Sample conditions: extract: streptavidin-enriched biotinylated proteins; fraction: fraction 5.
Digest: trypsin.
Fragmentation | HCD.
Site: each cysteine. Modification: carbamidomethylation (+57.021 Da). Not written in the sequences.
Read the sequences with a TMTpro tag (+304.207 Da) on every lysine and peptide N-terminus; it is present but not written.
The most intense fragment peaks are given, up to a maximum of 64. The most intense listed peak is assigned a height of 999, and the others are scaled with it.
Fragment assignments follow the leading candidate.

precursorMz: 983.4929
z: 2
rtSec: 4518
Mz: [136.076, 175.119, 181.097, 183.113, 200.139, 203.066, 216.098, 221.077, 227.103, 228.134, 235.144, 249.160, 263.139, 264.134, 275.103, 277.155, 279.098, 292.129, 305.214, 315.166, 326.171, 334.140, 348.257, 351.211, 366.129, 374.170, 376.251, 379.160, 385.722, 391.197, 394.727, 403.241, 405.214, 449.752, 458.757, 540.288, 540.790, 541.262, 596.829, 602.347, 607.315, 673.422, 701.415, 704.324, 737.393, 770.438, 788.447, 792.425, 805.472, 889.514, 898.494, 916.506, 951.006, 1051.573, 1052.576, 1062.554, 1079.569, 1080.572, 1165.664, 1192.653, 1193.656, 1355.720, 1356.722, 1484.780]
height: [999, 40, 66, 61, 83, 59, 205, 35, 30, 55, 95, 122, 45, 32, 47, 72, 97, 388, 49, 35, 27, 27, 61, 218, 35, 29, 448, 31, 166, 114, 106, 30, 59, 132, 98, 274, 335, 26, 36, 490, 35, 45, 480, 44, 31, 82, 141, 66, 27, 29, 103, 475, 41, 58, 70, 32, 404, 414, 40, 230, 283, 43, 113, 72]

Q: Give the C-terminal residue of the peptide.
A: S = serine.

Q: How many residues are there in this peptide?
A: 14 amino acid residues.

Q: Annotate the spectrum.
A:
imm. Y 136.076
internal QV-CO 200.139
y2-H2O 203.066
internal SQ 216.098
y2 221.077
internal PE 227.103
internal QV 228.134
internal VY-CO 235.144
internal YI-CO 249.160
internal VY 263.139
internal QY-CO 264.134
internal YI 277.155
internal YD 279.098
internal QY 292.129
intact tag 305.214
internal VSQ 315.166
internal PEV 326.171
a1 348.257
y3-H2O 366.129
b1 376.251
internal SQY 379.160
internal YQV 391.197
internal QYI 405.214
internal PEVSQ 541.262
b3 602.347
a4 673.422
b4 701.415
internal PEVSQY 704.324
b5-H2O 770.438
b5 788.447
b6-H2O 898.494
b6 916.506
a7 1051.573
a7 13C 1052.576
b7 1079.569
b7 13C 1080.572
b8 1192.653
b8 13C 1193.656
b9 1355.720

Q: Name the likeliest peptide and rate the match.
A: APEVSQYIYQVYDS (0.99)

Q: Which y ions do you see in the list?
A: y2.